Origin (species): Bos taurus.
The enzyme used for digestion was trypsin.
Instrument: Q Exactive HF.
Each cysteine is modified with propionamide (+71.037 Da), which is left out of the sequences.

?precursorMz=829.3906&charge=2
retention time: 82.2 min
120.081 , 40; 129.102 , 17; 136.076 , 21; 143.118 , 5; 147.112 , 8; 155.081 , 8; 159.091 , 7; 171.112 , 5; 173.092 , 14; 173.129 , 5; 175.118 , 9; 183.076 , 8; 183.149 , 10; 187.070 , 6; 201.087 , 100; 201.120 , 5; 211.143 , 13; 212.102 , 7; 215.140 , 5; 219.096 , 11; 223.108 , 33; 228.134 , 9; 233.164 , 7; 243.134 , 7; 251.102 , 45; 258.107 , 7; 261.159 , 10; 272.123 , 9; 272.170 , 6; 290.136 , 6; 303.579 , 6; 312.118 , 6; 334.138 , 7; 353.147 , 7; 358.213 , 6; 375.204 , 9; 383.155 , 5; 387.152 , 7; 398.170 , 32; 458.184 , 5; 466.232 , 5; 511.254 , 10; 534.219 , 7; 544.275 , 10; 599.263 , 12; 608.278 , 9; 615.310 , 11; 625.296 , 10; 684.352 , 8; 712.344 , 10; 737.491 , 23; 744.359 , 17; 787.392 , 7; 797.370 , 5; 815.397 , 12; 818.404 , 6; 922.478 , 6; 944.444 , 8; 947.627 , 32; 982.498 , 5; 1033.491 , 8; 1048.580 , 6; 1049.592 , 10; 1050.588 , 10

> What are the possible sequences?
SYFLNPLFGEAEAEA (0.99)

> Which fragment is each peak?
219.096: y2; 290.136: y3; 1033.491: y10; 251.102: b2; 398.170: b3; 511.254: b4; 625.296: b5; 982.498: b8; 201.087: y2-H2O; 272.123: y3-H2O; 608.278: b5-NH3; 818.404: b7-NH3; 223.108: a2; 183.149: internal PL-CO; 187.070: internal GE; 211.143: internal PL; 212.102: internal NP; 228.134: internal LN; 233.164: internal FL-CO; 258.107: internal GEA; 261.159: internal FL; 334.138: internal FGE; 358.213: internal PLF; 375.204: internal FLN; 387.152: internal GEAE; 544.275: internal PLFGE; 615.310: internal PLFGEA; 120.081: F immonium; 136.076: Y immonium

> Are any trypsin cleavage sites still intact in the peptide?
Zero missed sites.

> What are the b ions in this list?
b2, b3, b4, b5 and b8.

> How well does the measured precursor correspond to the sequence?
The theoretical m/z is 829.3909, which gives an error of -0.3 ppm.